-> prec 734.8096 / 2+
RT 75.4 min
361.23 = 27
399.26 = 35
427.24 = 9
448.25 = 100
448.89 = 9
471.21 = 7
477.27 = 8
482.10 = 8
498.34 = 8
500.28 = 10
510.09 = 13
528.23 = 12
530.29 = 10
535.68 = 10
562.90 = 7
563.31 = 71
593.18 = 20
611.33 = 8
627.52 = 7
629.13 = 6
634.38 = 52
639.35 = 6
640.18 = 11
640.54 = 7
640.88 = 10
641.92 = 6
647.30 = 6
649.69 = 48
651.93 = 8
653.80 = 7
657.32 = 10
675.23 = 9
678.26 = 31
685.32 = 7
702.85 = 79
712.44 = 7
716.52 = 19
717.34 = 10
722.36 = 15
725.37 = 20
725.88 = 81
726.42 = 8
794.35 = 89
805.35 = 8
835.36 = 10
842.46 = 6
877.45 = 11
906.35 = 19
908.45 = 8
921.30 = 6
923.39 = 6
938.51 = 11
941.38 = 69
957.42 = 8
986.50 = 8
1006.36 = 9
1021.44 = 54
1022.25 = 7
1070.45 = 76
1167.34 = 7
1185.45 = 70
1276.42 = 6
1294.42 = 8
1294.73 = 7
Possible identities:
1) LGLDEM[+15.9949]C[+57.0215]ADSWR: firm
PTMs: oxidation on M6 and carbamidomethylation on C7
Calculated monoisotopic mass: 1467.6123 Da
Mass error: -5.2 ppm
Matched intensity: 71%
Bond coverage: 11 of 11
Source protein: UDP-glucose 4-epimerase (AB1Y20_008199, A0AB34IWI2)
Position in protein: 319-330
Protein's organism: Prymnesium parvum
Neutral mass: 1467.605 Da
What each peak is:
y(3)+ 448.25
y(6)+ 794.35
prec-H2O++ 725.88
y(8)+ 1070.45
y(4)+ 563.31
y(9)+ 1185.45
y(7)+ 941.38
b(9)+ 1021.44
y(5)+ 634.38
y(10)++ 649.69
b(4)+ 399.26
y(11)++ 678.26
y(2)+ 361.23
y(9)++ 593.18
b(8)+ 906.35
b(5)+ 528.23
y(8)++ 535.68
y(10)-H2O++ 640.88
b(7)+ 835.36
b(6)-H2O+ 657.32
a(5)+ 500.28
b(6)+ 675.23
b(11)+ 1294.42
y(7)++ 471.21
b(9)+ 13C 1022.25
b(11)-H2O+ 1276.42
y(7)-H2O+ 923.39
a(6)+ 647.30

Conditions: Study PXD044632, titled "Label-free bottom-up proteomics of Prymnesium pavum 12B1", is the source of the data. The biological source of the sample is Prymnesium parvum. Sample details: strain: 12B1; material: lyophilized cell pellet; extract: tryptic peptides (urea/SDS lysate). The peptides result from digestion with trypsin. For these measurements the instrument was Orbitrap Fusion and fragmentation was done by CID. Low-resolution MS/MS; allow 0.5 m/z on fragment masses.